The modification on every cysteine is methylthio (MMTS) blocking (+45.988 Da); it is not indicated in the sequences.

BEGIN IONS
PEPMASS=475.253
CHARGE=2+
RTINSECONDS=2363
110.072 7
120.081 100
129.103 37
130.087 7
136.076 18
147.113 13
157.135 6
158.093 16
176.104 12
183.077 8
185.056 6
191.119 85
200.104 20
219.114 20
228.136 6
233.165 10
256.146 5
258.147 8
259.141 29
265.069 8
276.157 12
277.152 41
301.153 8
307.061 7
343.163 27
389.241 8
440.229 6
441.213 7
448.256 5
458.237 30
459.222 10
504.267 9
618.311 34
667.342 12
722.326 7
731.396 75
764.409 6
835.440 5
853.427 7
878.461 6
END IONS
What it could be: {"AFLNDIEK": "99%"}
Modifications: none
Chemical formula: C43H68N10O14
Monoisotopic mass: 948.4916 Da
Backbone bonds with an ion: 7 of 7
Source protein: Sporulation protein RMD1 (RMD1, Q03441)
Position in protein: 225-232
Protein's organism: Saccharomyces cerevisiae
Order not fixed by the main ion series: none
Peak assignments:
* 120.081 = F immonium
* 129.103 = y1-18
* 130.087 = y1-17
* 147.113 = y1
* 191.119 = a2
* 219.114 = b2
* 228.136 = internal LN
* 258.147 = y2-18
* 276.157 = y2
* 343.163 = internal LND
* 389.241 = y3
* 504.267 = y4
* 618.311 = y5
* 731.396 = y6
* 878.461 = y7

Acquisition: The biological material was derived from Saccharomyces cerevisiae. Experimental condition: material: mitochondria; method: Orbitrap Exploris 480, DDA positive mode. Enzyme used for proteolysis: trypsin.